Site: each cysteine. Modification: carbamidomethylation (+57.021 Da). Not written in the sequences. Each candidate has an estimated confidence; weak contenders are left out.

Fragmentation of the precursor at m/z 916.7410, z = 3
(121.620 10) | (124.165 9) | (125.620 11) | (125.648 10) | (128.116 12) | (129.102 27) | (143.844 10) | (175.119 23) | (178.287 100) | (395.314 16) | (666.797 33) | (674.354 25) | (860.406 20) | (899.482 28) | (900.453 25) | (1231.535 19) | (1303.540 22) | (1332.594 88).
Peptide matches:
- SSCQADGKWDPAIPSCQADSGLQNR | low
Ions assigned:
y1: 175.119
y12²⁺: 666.797
y6: 674.354
y8: 860.406
b12: 1303.540
y12: 1332.594

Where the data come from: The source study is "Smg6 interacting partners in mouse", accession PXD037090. In terms of species, the sample is from Mus musculus. Enzymatic digestion was performed using trypsin. For these measurements the instrument was LTQ Orbitrap Elite and fragmentation was done by HCD.